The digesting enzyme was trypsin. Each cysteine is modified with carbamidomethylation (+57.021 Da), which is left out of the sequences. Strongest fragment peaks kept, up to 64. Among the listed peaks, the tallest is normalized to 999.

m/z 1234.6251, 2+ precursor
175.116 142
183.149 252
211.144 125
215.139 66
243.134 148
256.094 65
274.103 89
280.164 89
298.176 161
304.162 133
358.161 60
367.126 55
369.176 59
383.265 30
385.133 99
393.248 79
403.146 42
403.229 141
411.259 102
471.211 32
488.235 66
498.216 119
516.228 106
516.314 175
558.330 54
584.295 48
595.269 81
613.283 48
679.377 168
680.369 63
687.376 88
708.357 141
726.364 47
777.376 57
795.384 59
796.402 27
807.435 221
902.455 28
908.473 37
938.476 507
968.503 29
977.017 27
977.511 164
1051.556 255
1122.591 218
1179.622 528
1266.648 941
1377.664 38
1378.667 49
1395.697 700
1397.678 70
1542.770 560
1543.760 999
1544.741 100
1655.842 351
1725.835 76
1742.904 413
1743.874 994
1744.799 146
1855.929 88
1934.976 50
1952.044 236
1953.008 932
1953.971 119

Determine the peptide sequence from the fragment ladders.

The precursor m/z of 1234.6251 at charge 2+ translates to a neutral mass of 2467.236 Da.

y ions in order from the C-terminus, measured from water plus a proton (19.018):
y1 175.116: +156.098 = R
y2 304.162: +129.046 = E
y3 403.229: +99.067 = V
y4 516.314: +113.085 = L/I
y5 679.377: +163.063 = Y
y6 807.435: +128.058 = Q
y7 938.476: +131.041 = M
y8 1051.556: +113.080 = L/I
y9 1122.591: +71.035 = A
y10 1179.622: +57.031 = G
y11 1266.648: +87.026 = S
y12 1395.697: +129.049 = E
y13 1542.770: +147.073 = F
y14 1655.842: +113.072 = L/I
y? 1953.008: +297.166 = residues left unassigned
The gap from the last y ion to the whole peptide (MH+) is 515.23, which corresponds to residues left unassigned

b ladder, read from the N-terminal end, beginning with a proton (1.007):
b2 243.134: +242.127 = possibly E + L/I, or K + N (order not shown)
b3 358.161: +115.027 = D
b5 516.228: +158.067 = possibly A + S, or G + T (order not shown)
b6 613.283: +97.055 = P
b7 726.364: +113.081 = L/I

Joining the ladders at b 726.364 and y 1655.842: 87.04 = S

Reading, N- to C-terminus: [242.127 Da]D[158.067 Da]PLSLFESGALMQYLVER (unresolved stretches are given as masses). Read L as L or I.

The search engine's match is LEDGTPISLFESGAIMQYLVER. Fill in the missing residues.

LE weighs 242.127, for the gap of 242.127.
GT weighs 158.069, for the gap of 158.067.
Calculated mass 2467.230 Da; observed 2467.236 Da.

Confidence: near certain, 99%
What each peak is: y1 = 175.116, int. PI-CO = 183.149, int. PI = 211.144, a2 = 215.139, b2 = 243.134, int. DGT-H2O = 256.094, int. DGT = 274.103, int. PIS-H2O = 280.164, int. PIS = 298.176, y2 = 304.162, b3 = 358.161, int. EDGT = 403.146, y3 = 403.229, int. PISL = 411.259, a5 = 488.235, b5-H2O = 498.216, b5 = 516.228, y4 = 516.314, int. PISLF = 558.330, b6-H2O = 595.269, b6 = 613.283, y5 = 679.377, b7-H2O = 708.357, b7 = 726.364, b8-H2O = 795.384, y6 = 807.435, b9-H2O = 908.473, y7 = 938.476, y17-NH3++ = 968.503, y17++ = 977.017, y8 = 1051.556, y9 = 1122.591, y10 = 1179.622, y11 = 1266.648, y12-H2O = 1377.664, y12-NH3 = 1378.667, y12 = 1395.697, y13 = 1542.770, y14 = 1655.842, y15-NH3 = 1725.835, y15 = 1742.904, y17-H2O = 1934.976, y17 = 1953.008